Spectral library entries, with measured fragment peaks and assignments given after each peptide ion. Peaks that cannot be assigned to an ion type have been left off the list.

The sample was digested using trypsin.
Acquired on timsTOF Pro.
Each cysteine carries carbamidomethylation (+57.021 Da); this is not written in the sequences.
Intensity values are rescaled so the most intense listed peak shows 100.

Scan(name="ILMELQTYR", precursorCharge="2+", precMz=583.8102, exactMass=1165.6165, MZ=[321.148, 340.199, 358.214, 374.170, 439.224, 567.284, 680.362, 809.405, 811.427, 922.436, 940.445, 1053.543], h=[5, 4, 4, 10, 14, 26, 69, 67, 4, 4, 100, 4], ion=["y2-NH3", "b3-H2O", "b3", "internal LME", "y3", "y4", "y5", "y6", "b7-H2O", "y7-H2O", "y7", "y8"])
P(correct): 0.99

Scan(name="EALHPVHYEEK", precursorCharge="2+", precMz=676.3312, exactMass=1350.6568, MZ=[258.143, 334.183, 423.232, 433.217, 451.224, 529.747, 568.265, 576.291, 611.813, 626.289, 629.329, 667.324, 667.827, 705.318, 755.331, 901.429], h=[7, 15, 8, 13, 31, 6, 9, 10, 5, 7, 7, 22, 32, 19, 7, 100], ion=["y2-H2O", "internal HPV", "a4", "b4-H2O", "b4", "b9-H2O²⁺", "y4", "y9²⁺", "y10²⁺", "internal PVHYE", "b6-H2O", "p-H2O²⁺", "p-NH3²⁺", "y5", "internal PVHYEE", "y7"])
P(correct): 0.99

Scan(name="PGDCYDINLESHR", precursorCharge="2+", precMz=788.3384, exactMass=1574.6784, MZ=[270.107, 399.204, 430.135, 528.247, 593.191, 641.335, 653.790, 708.221, 738.346, 739.815, 755.370, 779.333, 779.829, 868.457, 983.478], h=[31, 49, 10, 34, 16, 32, 36, 85, 19, 43, 100, 17, 31, 89, 61], ion=["b3", "y3", "b4", "y4", "b5", "y5", "y10²⁺", "b6", "y6-NH3", "y12²⁺", "y6", "p-H2O²⁺", "p-NH3²⁺", "y7", "y8"])
P(correct): 0.99